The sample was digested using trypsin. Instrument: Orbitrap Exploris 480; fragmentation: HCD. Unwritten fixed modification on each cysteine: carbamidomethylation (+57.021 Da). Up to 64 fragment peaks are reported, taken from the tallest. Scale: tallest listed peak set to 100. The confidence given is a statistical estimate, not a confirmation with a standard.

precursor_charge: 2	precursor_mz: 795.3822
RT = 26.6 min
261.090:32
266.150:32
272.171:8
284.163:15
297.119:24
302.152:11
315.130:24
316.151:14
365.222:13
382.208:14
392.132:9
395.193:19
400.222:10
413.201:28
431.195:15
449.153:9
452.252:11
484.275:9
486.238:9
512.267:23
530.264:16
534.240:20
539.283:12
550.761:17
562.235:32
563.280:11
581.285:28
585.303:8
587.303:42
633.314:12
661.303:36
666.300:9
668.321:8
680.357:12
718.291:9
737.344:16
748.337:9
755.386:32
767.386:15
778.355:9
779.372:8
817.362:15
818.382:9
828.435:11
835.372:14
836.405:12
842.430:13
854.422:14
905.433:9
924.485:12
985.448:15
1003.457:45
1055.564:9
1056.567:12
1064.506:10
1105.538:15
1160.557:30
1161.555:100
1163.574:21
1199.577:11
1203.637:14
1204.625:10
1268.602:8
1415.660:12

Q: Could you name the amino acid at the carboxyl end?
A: Glycine (G)

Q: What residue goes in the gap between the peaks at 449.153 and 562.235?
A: The match is leucine or isoleucine (L/I): gap 113.082, residue mass 113.084.

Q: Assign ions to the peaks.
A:
m/z 587.303: y6
m/z 755.386: y8 +PA
m/z 842.430: y9 +S
m/z 261.090: b2 +ME
m/z 392.132: b3 +M
m/z 449.153: b4 +G
m/z 562.235: b5 +L
m/z 661.303: b6 +V
m/z 748.337: b7 +S
m/z 835.372: b8 +S
m/z 1003.457: b10 +PA
m/z 1199.577: b12 +PV
m/z 1415.660: b14 +SE
m/z 817.362: b8-H2O
m/z 985.448: b10-H2O
m/z 1268.602: b13-H2O
m/z 534.240: a5
m/z 633.314: a6
m/z 266.150: internal PAP
m/z 302.152: internal MGL
m/z 316.151: internal VSE
m/z 413.201: internal PVSE
m/z 431.195: internal EMGL
m/z 452.252: internal PAPVS
m/z 512.267: internal PVSEV

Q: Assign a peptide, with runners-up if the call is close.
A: MEMGLVSSPAPVSEVG
Confidence in the match: almost certain, 99%
Competing matches: none

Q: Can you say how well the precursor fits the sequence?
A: The expected m/z is 795.3811, making the error +1.4 ppm.

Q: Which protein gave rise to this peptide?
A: PspA/IM30 family protein (BHS09_28545, A0AAE6KUN0), residues 216 to 231; the same sequence is also encoded elsewhere (other genes: 1).

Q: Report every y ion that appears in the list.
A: y6, y8 and y9.